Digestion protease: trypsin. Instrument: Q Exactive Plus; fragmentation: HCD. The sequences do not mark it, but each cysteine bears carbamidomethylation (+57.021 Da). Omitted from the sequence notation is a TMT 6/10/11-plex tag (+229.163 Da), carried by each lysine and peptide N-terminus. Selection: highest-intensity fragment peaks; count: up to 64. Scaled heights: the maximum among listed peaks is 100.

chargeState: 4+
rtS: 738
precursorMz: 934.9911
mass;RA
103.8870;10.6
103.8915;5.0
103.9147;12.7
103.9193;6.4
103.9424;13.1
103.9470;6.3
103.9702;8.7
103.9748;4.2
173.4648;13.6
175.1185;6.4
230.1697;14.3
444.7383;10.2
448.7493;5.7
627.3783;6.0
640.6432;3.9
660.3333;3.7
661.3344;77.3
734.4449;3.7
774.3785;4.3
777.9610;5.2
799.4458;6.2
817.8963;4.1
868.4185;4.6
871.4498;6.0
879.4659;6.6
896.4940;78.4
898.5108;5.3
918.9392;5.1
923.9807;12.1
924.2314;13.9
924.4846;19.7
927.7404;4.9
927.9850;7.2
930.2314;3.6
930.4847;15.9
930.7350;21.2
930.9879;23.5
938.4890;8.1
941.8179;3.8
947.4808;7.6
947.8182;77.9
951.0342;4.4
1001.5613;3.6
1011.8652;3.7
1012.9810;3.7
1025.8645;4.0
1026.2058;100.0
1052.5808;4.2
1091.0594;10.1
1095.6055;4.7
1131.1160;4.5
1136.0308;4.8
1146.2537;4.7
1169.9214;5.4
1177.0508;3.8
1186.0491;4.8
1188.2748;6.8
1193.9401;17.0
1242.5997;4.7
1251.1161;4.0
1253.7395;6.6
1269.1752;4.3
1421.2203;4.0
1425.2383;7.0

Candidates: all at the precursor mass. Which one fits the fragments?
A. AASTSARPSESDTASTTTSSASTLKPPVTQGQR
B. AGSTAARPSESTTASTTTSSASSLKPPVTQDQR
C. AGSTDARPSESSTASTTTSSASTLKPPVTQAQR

C, AGSTDARPSESSTASTTTSSASTLKPPVTQAQR.

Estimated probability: 99%
Fragment annotation: 175.1185 y1 | 230.1697 cleaved tag | 444.7383 b7^2+ | 448.7493 y8^2+ | 627.3783 y9^2+ | 661.3344 b5 | 734.4449 y11^2+ | 774.3785 b14^2+ | 777.9610 y12^2+ | 799.4458 y7 | 817.8963 b15^2+ | 868.4185 b16^2+ | 871.4498 b7-NH3 | 879.4659 y8-NH3 | 896.4940 y8 | 918.9392 b17^2+ | 930.4847 p-H2O^4+ | 930.7350 p-NH3^4+ | 930.9879 p-NH3^4+ isotope | 947.8182 b25^3+ | 951.0342 y16^2+ | 1001.5613 y17^2+ | 1012.9810 b19^2+ | 1026.2058 y28^3+ | 1095.6055 y19^2+ | 1131.1160 y20^2+ | 1146.2537 y32^3+ | 1177.0508 b23-H2O^2+ | 1186.0491 b23^2+ | 1188.2748 b32^3+ | 1242.5997 b24^2+ | 1253.7395 y9 | 1421.2203 b25^2+ | 1425.2383 y26^2+